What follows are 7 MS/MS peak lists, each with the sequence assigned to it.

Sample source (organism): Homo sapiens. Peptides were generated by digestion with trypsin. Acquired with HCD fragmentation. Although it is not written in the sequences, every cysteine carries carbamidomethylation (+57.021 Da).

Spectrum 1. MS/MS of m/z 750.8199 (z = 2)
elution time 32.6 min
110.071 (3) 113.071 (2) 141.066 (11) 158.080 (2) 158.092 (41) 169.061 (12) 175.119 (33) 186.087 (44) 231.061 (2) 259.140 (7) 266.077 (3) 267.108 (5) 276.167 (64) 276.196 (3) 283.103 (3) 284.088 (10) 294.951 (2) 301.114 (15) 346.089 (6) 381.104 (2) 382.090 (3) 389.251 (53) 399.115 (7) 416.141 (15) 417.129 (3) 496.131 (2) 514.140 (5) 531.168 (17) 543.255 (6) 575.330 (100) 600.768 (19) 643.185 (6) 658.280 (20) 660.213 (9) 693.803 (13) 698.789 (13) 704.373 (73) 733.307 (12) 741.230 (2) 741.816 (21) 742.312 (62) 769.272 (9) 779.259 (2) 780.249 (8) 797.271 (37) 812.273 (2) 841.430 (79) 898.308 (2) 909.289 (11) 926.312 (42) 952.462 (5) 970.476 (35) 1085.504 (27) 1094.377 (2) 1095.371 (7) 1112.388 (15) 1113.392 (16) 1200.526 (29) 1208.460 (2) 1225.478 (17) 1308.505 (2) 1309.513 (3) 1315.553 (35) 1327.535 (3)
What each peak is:
575.330 y4
841.430 y6
704.373 y5
276.167 y2
742.312 precursor-NH3^2
389.251 y3
186.087 b2
926.312 b8
158.092 a2
797.271 b7
970.476 y7
1315.553 y10
175.119 y1
1200.526 y9
1085.504 y8
741.816 precursor-H2O^2
658.280 y10^2
600.768 y9^2
1225.478 b10
531.168 b5
1113.392 b9+i
1112.388 b9
301.114 b3
416.141 b4
693.803 y11^2
169.061 b2-NH3
909.289 b8-NH3
284.088 b3-NH3
660.213 b6
769.272 a7
780.249 b7-NH3
399.115 b4-NH3
259.140 y2-NH3
1095.371 b9-NH3
643.185 b6-NH3
346.089 int. DDD
543.255 y8^2
952.462 y7-H2O
514.140 b5-NH3
267.108 int. EH
417.129 int. ADDD
110.071 immonium H
1309.513 b11-H2O+i
283.103 b3-H2O
779.259 b7-H2O
231.061 int. DD
1208.460 b10-NH3
1308.505 b11-H2O
1094.377 b9-H2O
Best candidate: NADDDEHEWITR
Chance of being right: 0.99
PTMs: none; Precursor error: -1.6 ppm; Explained intensity: 94%; Cleavages seen: 11 of 11; From protein: MORN repeat-containing protein 5 (MORN5, Q5VZ52); Species: Homo sapiens; Order not shown by the fragments: none

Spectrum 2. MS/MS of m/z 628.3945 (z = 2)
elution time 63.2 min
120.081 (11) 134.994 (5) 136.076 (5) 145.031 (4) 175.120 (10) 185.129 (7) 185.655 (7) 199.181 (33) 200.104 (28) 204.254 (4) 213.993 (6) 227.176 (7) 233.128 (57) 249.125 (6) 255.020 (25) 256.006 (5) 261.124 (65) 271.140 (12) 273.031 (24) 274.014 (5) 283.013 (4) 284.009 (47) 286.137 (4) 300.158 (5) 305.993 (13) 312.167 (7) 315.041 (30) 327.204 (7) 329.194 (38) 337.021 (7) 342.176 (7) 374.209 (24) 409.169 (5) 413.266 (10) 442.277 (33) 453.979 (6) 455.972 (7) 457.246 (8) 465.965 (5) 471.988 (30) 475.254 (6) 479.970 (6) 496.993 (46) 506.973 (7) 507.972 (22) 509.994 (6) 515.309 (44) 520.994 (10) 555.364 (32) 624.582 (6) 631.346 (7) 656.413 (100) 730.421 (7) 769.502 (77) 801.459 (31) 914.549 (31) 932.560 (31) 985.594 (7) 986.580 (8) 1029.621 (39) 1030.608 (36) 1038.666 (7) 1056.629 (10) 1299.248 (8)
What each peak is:
656.413 y6
769.502 y7
261.124 int. PY
233.128 int. PY-CO
515.309 y9^2
1029.621 y9
329.194 y3
199.181 a2
442.277 y4
555.364 y5
914.549 y8-H2O
932.560 y8
374.209 int. LPY
175.120 y1
227.176 b2
312.167 y3-NH3
475.254 int. PYLT
136.076 immonium Y
Best candidate: LLPYLTLLPGR
Chance of being right: 0.99
PTMs: none; Precursor error: +3.5 ppm; Explained intensity: 53%; Cleavages seen: 8 of 10; From protein: von Hippel-Lindau-like protein (VHLL, Q6RSH7); Species: Homo sapiens; Order not shown by the fragments: P9-G10

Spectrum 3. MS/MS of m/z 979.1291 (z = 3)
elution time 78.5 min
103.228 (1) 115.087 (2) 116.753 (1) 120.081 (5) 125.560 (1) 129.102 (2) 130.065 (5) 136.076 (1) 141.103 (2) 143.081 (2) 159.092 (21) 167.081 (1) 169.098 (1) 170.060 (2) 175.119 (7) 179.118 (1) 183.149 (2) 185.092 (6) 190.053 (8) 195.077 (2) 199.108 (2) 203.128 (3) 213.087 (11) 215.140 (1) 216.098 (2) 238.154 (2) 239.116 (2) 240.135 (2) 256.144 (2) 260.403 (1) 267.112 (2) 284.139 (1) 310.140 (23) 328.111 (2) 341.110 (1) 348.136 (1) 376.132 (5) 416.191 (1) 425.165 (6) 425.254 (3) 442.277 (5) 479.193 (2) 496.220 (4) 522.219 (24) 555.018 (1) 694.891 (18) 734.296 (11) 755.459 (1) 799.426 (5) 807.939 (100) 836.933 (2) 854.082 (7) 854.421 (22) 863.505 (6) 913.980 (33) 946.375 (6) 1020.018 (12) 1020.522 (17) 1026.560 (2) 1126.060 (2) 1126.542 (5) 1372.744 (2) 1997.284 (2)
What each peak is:
807.939 y17^2
913.980 y19^2
522.219 int. PPDPD
310.140 int. PPD
854.421 y26^3+i
159.092 immonium W
694.891 y15^2
1020.522 y21^2+i
1020.018 y21^2
213.087 int. PD
190.053 b1
175.119 y1
854.082 y26^3
863.505 y9
185.092 int. PD-CO
425.165 int. PDPD
442.277 y4
376.132 b2
799.426 y17-NH3^2
496.220 int. WPPD
425.254 y4-NH3
256.144 int. WP-CO
1126.060 y23^2
328.111 int. DPD
141.103 int. PA-CO
169.098 int. PA
348.136 a2
284.139 int. WP
Best candidate: (+42.01)-M(+15.99)WPPDPDPDPDPEPAGGSRPGPAVPGLR
Chance of being right: 0.90
PTMs: acetylation on the N-terminus and oxidation on M1; Precursor error: +1.6 ppm; Explained intensity: 82%; Cleavages seen: 10 of 27; From protein: CKLF-like MARVEL transmembrane domain-containing protein 3 (CMTM3, Q96MX0); Species: Homo sapiens; Order not shown by the fragments: P3-D5, P6-D7, P8-D9, P10-D11, P12-E13, P14-R19, P20-V24, P25-L27

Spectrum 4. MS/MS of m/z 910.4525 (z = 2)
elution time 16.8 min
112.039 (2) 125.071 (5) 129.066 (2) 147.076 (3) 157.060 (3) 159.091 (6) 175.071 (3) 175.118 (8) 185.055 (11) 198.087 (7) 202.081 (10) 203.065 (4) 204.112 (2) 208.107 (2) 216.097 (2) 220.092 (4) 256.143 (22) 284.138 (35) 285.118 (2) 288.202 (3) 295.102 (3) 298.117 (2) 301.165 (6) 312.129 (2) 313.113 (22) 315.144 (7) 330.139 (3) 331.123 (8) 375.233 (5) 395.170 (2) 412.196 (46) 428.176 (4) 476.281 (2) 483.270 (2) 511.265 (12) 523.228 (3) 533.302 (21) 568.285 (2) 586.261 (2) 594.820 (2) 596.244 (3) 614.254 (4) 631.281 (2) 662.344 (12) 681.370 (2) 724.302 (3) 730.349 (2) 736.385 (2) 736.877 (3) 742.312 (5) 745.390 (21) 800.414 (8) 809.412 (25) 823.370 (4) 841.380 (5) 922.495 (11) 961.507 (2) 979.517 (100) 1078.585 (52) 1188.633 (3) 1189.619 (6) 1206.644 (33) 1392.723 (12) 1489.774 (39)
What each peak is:
979.517 y9
1078.585 y10
412.196 int. QPW
1489.774 y13
284.138 int. PW
1206.644 y11
809.412 y7
313.113 b3-H2O
256.143 int. PW-CO
533.302 y5
745.390 y13^2
1392.723 y12
662.344 y6
511.265 int. PWQV
922.495 y8
185.055 b2-H2O
175.118 y1
331.123 b3
800.414 y14-H2O^2
315.144 int. WQ
198.087 int. SQ-H2O
1189.619 y11-NH3
159.091 immonium W
841.380 b7
375.233 y3
742.312 b6
614.254 b5
203.065 b2
428.176 b4
823.370 b7-H2O
596.244 b5-H2O
724.302 b6-H2O
736.877 y13-NH3^2
175.071 a2
288.202 y2
1188.633 y11-H2O
216.097 int. SQ
681.370 int. PWQVGL
476.281 y4
594.820 y11-H2O^2
568.285 int. PWQVG
961.507 y9-H2O
736.385 y13-H2O^2
586.261 a5
Best candidate: N(+0.98)SQPWQVGLFEGTSLR
Chance of being right: 0.95
PTMs: deamidation on N1; Precursor error: +0.2 ppm; Explained intensity: 90%; Cleavages seen: 14 of 15; From protein: Kallikrein-12 (KLK12, Q9UKR0); Species: Homo sapiens; Order not shown by the fragments: N1-S2

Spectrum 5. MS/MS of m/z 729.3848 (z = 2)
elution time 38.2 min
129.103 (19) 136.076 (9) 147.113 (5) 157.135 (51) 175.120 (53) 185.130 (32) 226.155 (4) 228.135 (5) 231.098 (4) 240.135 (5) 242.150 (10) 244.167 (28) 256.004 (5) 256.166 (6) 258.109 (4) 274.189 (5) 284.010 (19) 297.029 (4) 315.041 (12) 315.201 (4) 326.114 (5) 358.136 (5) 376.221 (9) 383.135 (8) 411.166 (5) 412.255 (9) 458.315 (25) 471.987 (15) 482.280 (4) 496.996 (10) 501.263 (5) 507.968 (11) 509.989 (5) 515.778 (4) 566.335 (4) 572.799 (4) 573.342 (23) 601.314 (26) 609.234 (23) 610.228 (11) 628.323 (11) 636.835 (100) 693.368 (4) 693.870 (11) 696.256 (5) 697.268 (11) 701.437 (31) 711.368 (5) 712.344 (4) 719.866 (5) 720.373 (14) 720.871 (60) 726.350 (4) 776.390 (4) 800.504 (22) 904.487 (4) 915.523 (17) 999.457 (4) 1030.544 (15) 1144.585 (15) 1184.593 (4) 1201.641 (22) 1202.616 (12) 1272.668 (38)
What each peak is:
636.835 y12^2
720.871 precursor-NH3^2+i
175.120 y1
157.135 a2
1272.668 y12
185.130 b2
701.437 y6
601.314 y11^2
458.315 y4
573.342 y5
1201.641 y11
800.504 y7
915.523 y8
1030.544 y9
1144.585 y10
720.373 precursor-NH3^2
628.323 y12-NH3^2
693.870 y13^2+i
242.150 int. IAG
256.166 b3
274.189 y2
358.136 int. AGND
1184.593 y11-NH3
572.799 y10^2
693.368 y13^2
515.778 y9^2
999.457 b10
Best candidate: AIAGNDDVKDAIVR selected as M+1
Chance of being right: 0.90
PTMs: none; Explained intensity: 67%; Cleavages seen: 12 of 13; From protein: Armadillo repeat-containing protein 6 (ARMC6, Q6NXE6); Species: Homo sapiens; Order not shown by the fragments: A11-I12

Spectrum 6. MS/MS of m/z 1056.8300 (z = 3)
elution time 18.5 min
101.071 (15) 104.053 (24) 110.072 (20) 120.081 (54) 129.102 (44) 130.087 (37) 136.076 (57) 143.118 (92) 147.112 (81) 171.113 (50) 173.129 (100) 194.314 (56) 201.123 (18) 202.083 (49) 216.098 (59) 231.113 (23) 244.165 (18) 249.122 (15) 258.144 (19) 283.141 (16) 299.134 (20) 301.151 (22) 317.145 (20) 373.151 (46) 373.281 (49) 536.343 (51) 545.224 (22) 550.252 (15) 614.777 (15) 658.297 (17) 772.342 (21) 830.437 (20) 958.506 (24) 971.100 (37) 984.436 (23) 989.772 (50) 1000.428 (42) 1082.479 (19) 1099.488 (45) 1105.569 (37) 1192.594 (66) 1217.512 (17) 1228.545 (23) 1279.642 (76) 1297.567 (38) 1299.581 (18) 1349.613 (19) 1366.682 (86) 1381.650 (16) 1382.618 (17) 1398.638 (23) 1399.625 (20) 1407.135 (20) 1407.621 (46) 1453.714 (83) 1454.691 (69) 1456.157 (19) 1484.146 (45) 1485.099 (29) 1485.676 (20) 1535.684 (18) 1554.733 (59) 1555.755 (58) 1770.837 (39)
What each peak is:
143.118 int. AV-CO
1366.682 y11
1453.714 y12
147.112 y1
1279.642 y10
1192.594 y9
1554.733 y13
136.076 immonium Y
120.081 immonium F
536.343 y4
171.113 int. AV
373.281 y3
202.083 b2
1099.488 b10
129.102 y1-H2O
1000.428 b9
1770.837 y15
130.087 y1-NH3
1105.569 y8
104.053 immonium M
958.506 y7
1228.545 b11
1398.638 b13
545.224 b5
301.151 b3
772.342 b7
830.437 y6
1485.676 b14
258.144 int. AVS
1082.479 b10-NH3
1299.581 b12
658.297 b6
283.141 b3-H2O
1381.650 b13-NH3
101.071 immonium Q
Best candidate: NSVDELNNNVEAVSQ(+0.98)TSSSSFQYMYLLK
Chance of being right: 0.90
Other possibilities: NSVDELNNNVEAVSQTSSSSFQYMYLLK selected as M+1 0.10
PTMs: deamidation on Q15; Precursor error: +2.4 ppm; Explained intensity: 60%; Cleavages seen: 22 of 27; From protein: Fibrinogen beta chain (FGB, P02675); Species: Homo sapiens; Order not shown by the fragments: N1-S2, D4-E5, Y23-M24

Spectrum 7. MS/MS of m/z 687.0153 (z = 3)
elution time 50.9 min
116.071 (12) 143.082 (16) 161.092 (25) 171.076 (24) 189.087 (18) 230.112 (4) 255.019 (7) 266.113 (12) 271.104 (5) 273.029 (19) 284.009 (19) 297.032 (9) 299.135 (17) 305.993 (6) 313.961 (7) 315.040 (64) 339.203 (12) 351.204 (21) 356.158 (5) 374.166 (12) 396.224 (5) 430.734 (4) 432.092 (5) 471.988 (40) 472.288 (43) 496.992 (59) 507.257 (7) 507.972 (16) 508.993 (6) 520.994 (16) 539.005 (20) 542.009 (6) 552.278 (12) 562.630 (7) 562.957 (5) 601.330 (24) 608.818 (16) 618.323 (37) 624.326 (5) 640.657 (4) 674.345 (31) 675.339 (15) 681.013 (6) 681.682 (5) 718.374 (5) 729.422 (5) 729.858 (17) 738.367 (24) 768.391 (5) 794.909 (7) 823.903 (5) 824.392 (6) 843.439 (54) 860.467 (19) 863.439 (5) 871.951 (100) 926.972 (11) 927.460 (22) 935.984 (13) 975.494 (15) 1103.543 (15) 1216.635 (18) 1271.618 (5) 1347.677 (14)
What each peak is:
871.951 y15^2
843.439 y14^2
472.288 y4
674.345 y11^2
161.092 a2
601.330 y5
171.076 b2-H2O
738.367 y12^2
927.460 y16-NH3^2
860.467 y7
189.087 b2
1216.635 y10
729.858 b13^2
299.135 b3-H2O
608.818 y10^2
975.494 y8
1103.543 y9
1347.677 y11
935.984 y16^2
552.278 y9^2
374.166 b4
339.203 int. PLQ
926.972 y16-H2O^2
794.909 y13^2
681.013 precursor-H2O^3
624.326 y16^3
356.158 b4-H2O
396.224 int. QGPL
863.439 y15-NH3^2
729.422 y6
430.734 y7^2
230.112 int. TQ
Best candidate: STQGPLQMLQDMKEPLSR
Chance of being right: 0.99
PTMs: none; Precursor error: +0.1 ppm; Explained intensity: 56%; Cleavages seen: 13 of 17; From protein: E3 ubiquitin-protein ligase TRIM17 (TRIM17, Q9Y577); Species: Homo sapiens; Order not shown by the fragments: S1-T2, P15-R18